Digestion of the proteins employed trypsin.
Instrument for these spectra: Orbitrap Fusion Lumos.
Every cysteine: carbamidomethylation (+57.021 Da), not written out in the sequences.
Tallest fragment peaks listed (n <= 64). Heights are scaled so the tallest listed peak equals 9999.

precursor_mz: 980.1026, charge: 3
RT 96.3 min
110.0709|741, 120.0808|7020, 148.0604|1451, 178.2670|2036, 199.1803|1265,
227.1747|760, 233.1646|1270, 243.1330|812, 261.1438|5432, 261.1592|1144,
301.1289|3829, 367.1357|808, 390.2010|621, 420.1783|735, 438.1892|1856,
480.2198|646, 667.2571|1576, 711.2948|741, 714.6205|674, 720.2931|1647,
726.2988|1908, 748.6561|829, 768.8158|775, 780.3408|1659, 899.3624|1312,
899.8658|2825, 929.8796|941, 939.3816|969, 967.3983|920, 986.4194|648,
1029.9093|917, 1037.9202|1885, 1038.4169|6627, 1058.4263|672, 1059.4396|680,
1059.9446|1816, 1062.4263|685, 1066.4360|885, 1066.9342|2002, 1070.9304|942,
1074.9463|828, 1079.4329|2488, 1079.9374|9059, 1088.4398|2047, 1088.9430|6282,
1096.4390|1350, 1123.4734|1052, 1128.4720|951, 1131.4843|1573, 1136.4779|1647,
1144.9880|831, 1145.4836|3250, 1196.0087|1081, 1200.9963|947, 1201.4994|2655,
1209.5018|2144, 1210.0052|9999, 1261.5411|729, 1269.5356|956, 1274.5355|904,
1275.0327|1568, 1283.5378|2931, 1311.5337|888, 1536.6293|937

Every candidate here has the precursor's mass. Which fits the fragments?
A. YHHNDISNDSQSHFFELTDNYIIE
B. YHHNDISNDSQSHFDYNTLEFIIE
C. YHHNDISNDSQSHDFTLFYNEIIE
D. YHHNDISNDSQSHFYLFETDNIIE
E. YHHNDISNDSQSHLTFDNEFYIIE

YHHNDISNDSQSHFDYNTLEFIIE, candidate B. The counts of b and y ions that match are 9 for A, 13 for B, 9 for C, 8 for D and 9 for E.

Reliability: 99%
Peak labels:
  110.0709 imm. H
  120.0808 imm. F
  148.0604 y1+
  199.1803 internal II-CO
  227.1747 internal II
  233.1646 internal FI-CO
  243.1330 y2-H2O+
  261.1438 y2+
  261.1592 internal FI
  301.1289 b2+
  367.1357 internal HND
  390.2010 internal LEF
  420.1783 b3-H2O+
  438.1892 b3+
  480.2198 internal HNDI
  667.2571 b5+
  780.3408 b6+
  899.3624 b15++
  1037.9202 b17++
  1088.4398 b18++
  1096.4390 b9+
  1136.4779 b19-NH3++
  1144.9880 b19++
  1200.9963 b20-NH3++
  1201.4994 b20-NH3++ 13C
  1209.5018 b20++
  1283.5378 a11+
  1311.5337 b11+